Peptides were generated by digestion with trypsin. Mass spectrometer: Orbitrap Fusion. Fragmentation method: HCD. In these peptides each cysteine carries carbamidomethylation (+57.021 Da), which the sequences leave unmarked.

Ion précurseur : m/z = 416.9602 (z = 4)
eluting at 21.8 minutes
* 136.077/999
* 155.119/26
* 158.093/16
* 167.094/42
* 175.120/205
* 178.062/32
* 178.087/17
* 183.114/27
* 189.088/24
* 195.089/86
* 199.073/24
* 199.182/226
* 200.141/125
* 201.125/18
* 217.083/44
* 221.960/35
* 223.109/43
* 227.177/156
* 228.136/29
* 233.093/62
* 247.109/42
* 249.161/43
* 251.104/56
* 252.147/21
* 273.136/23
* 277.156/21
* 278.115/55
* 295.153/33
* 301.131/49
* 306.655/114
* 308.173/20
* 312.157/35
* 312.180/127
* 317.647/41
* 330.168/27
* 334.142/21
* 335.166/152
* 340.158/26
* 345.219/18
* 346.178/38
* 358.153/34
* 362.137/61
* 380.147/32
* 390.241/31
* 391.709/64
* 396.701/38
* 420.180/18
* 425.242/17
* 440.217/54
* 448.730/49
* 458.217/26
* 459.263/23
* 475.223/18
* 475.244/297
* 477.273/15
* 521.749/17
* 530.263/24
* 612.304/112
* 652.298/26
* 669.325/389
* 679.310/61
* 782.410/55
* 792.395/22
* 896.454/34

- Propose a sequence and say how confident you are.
  LLYSEYNIGHYHR 99%

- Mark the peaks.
  136.077 [imm Y], 158.093 [y1-NH3], 167.094 [GH-CO internal], 175.120 [y1], 189.088 [SE-CO internal], 195.089 [GH internal], 199.073 [SE-H2O internal], 199.182 [a2], 200.141 [NI-CO internal], 217.083 [SE internal], 223.109 [YS-CO internal], 227.177 [b2], 228.136 [NI internal], 233.093 [YS-H2O internal], 249.161 [LY-CO internal], 251.104 [YS internal], 273.136 [HY-CO internal], 277.156 [LY internal], 278.115 [YN internal], 295.153 [y2-NH3], 301.131 [HY internal], 306.655 [y4++], 308.173 [IGH internal], 312.180 [y2], 335.166 [y5++], 358.153 [GHY internal], 362.137 [YSE-H2O internal], 380.147 [YSE internal], 390.241 [b3], 391.709 [y6++], 440.217 [y7-NH3++], 448.730 [y7++], 458.217 [y3-NH3], 459.263 [b4-H2O], 475.244 [y3], 477.273 [b4], 521.749 [y8-NH3++], 530.263 [y8++], 612.304 [y4], 652.298 [y5-NH3], 669.325 [y5], 782.410 [y6], 896.454 [y7]

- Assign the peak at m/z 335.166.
  The peak at m/z 335.166 belongs to y5++, i.e. the last 5 residues (GHYHR), charge 2+.

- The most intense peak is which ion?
  At m/z 136.077 the ion is imm Y, which denotes the immonium ion of tyrosine.

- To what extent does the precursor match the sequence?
  Calculated m/z: 416.9599; error: +0.6 ppm.

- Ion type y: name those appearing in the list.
  y1, y2, y3, y4, y5, y6, y7 and y8.